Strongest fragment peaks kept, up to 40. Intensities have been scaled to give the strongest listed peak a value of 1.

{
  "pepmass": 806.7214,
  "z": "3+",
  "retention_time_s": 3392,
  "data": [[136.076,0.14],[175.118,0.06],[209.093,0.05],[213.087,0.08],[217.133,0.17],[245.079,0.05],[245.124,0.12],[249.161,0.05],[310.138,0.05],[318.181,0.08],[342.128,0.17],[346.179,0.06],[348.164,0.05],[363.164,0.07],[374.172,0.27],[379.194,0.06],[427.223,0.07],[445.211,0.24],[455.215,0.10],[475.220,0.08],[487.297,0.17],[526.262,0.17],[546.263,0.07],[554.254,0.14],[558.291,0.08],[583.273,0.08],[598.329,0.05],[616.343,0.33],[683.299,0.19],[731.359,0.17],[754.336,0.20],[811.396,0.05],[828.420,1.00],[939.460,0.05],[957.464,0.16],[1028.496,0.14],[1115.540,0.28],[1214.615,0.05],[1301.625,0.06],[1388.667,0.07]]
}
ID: [Gln->pyro-Glu]-QPTPFEALYSSVSAEPDELQAR (confident)
Formula: C107H160N26O38 | Theoretical neutral mass: 2417.1387 Da | Matched intensity: 80% | Bonds covered: 16 of 21 | Protein match: CUB domain-containing protein (LOC103351441, A0A5F9C668) | Precursor neutral mass: 2417.142 Da
Peaks accounted for: y7+ (828.420), y5+ (616.343), y10+ (1115.540), int(PFE) (374.172), b7+ (754.336), b6+ (683.299), y4+ (487.297), int(EPD) (342.128), a5+ (526.262), y6+ (731.359), y8+ (957.464), y9+ (1028.496), b5+ (554.254), imm(Y) (136.076), int(PDEL) (455.215), int(PD) (213.087), int(PFEAL) (558.291), int(PDELQ) (583.273), int(TPFE) (475.220), y13+ (1388.667), y1+ (175.118), y12+ (1301.625), b3+ (310.138), y5-H2O+ (598.329), y8-H2O+ (939.460), y11+ (1214.615), b2+ (209.093), y7-NH3+ (811.396)

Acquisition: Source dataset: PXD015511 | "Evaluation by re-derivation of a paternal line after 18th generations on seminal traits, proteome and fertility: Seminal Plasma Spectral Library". The sample is from Oryctolagus cuniculus. Experimental condition: strain: paternal line R; material: seminal plasma; extract: 1D SDS-PAGE gel slices, in-gel trypsin digest. The proteins underwent trypsin digestion. The mass spectrometer used for acquisition was TripleTOF 5600.